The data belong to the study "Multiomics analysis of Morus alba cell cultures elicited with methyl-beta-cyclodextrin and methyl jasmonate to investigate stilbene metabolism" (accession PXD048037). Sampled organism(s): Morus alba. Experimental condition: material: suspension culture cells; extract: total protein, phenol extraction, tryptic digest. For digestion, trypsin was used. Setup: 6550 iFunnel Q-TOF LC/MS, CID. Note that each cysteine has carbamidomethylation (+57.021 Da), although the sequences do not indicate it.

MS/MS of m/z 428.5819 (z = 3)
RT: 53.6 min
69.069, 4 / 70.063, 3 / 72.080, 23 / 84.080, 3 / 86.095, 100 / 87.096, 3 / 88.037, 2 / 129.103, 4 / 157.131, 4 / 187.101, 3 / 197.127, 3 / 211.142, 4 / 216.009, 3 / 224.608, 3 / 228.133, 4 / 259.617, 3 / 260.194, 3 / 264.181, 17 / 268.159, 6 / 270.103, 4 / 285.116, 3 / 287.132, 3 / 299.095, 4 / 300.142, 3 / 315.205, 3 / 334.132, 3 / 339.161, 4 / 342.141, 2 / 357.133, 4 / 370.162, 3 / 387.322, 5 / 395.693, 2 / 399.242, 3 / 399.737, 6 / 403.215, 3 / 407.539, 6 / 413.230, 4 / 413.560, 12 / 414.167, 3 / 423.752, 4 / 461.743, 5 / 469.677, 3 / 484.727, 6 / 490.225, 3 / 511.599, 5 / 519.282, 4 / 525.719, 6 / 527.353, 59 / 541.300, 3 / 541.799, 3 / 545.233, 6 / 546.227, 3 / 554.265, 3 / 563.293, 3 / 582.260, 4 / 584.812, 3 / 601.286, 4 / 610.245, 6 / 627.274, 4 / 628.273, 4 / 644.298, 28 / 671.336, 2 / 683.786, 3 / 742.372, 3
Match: DK(+43.01)SGNVLPVALK
Match confidence: very weak, 20%
Competing matches: (+43.01)-DKSGNVLPVALK [very weak, 5%]
Measured neutral mass: 1282.724 Da
Identified fragments for the leading candidate: 70.063 [imm. P], 72.080 [imm. V], 84.080 [imm. K-NH3], 86.095 [imm. L/I], 129.103 [y1-H2O], 197.127 [int PV], 211.142 [int LP], 260.194 [y2], 264.181 [y5(2+)], 287.132 [b2], 414.167 [b4-NH3], 527.353 [y5], 545.233 [b5], 627.274 [b6-NH3], 644.298 [b6]